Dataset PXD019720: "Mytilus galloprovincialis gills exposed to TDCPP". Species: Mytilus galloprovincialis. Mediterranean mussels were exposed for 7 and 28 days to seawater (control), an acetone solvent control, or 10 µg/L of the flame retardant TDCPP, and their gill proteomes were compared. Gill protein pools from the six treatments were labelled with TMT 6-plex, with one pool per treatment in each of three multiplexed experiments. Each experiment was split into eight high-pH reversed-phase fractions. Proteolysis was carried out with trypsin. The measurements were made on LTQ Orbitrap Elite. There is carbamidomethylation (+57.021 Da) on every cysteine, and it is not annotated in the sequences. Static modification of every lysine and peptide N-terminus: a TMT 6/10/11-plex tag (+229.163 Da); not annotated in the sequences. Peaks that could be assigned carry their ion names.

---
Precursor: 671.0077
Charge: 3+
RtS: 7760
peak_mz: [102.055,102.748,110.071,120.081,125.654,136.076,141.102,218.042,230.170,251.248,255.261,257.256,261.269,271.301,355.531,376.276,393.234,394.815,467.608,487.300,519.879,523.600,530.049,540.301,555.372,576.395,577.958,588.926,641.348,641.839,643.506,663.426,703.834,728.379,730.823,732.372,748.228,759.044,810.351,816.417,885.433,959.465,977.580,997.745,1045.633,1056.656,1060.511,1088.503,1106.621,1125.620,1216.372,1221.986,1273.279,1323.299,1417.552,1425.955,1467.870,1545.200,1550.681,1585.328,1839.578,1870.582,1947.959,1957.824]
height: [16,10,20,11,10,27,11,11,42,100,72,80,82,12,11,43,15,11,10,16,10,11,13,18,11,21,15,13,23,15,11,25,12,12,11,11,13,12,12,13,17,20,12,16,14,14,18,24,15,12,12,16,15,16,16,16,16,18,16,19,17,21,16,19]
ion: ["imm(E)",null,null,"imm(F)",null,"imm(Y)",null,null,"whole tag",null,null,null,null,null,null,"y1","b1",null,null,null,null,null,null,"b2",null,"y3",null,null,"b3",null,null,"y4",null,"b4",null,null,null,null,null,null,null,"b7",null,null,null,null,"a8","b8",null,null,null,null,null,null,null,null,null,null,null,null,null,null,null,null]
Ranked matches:
#1 YFTSSSGEEMSSLK, 99%
Molecular formula: C82[13C]8H141N17[15N]2O30S; Monoisotopic mass: 2010.0022 Da; Cleavages seen: 9 of 13; Residues the ladder does not order: S5-G7, E9-M10, S12-L13